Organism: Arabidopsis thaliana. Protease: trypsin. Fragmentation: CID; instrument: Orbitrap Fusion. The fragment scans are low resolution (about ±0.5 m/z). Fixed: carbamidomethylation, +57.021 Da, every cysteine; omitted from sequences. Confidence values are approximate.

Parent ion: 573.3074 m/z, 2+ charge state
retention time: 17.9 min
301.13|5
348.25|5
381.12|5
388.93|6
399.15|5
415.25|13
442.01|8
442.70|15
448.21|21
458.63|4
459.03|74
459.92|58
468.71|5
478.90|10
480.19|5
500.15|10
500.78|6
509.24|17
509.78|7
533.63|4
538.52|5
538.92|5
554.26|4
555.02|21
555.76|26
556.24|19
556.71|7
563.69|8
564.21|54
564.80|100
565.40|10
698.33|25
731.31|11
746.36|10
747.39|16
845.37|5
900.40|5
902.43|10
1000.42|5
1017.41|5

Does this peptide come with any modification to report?
No, none to report.

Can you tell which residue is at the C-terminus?
K = lysine.

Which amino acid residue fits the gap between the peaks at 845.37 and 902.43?
The match is glycine (G): gap 57.06, residue mass 57.02.

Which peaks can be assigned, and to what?
- 301.13: y3+ +GPK
- 415.25: y4+ +N
- 698.33: y7+ +PGE
- 1017.41: y9+ +YR
- 509.24: y9++
- 448.21: b3+ +KYR
- 731.31: b6+ +PGE
- 845.37: b7+ +N
- 902.43: b8+ +G
- 1000.42: y9-NH3+
- 500.15: b9++ or y9-H2O++
- 564.21: p-H2O++

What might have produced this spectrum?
{"KYRPGENGPK": "99%"}

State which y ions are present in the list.
y3, y4, y7 and y9.

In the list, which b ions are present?
b3, b6, b7 and b8.